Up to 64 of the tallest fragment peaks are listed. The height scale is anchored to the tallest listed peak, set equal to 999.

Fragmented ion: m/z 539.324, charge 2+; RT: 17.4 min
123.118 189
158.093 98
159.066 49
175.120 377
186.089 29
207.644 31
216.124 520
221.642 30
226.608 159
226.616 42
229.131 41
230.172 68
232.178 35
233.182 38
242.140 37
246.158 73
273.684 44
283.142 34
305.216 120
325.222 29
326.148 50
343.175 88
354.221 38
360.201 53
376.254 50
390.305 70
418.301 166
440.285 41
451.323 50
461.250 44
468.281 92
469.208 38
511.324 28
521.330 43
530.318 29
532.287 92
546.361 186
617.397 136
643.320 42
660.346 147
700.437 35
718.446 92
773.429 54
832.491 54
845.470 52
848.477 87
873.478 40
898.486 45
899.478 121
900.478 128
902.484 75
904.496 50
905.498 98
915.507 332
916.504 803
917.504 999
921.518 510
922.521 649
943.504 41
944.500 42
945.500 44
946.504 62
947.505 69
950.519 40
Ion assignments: y1 (175.120); b2 (546.361); b1 (418.301); y6 (660.346); b3 (617.397); whole tag (305.216); y1-NH3 (158.093); y5 (532.287); b4 (718.446); y3-NH3 (343.175); y2 (246.158); a1 (390.305); b5 (832.491); y3 (360.201); y4 (461.250); y6-NH3 (643.320); y2-NH3 (229.131); b4-H2O (700.437); precursor-H2O^2 (530.318)
Candidate: (+304.21)-LQATNAR
Confidence in the match: 0.99
PTMs: a TMTpro tag on the N-terminus
Chemical formula: C39[13C]7H81N13[15N]2O14
Intensity explained: 24%
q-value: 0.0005
From protein: Unconventional myosin-Va (Myo5a, Q99104)
Protein positions: 394-400
Protein's organism: Mus musculus

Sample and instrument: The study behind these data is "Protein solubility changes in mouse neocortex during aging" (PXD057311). organism=Mus musculus. Conditions of this sample: run type: fraction series; material: neocortex; fraction: basic pH fraction 64. The protein sample was treated with trypsin for digestion. Mass spectrometer: Orbitrap Exploris 480. Fragmentation method: HCD.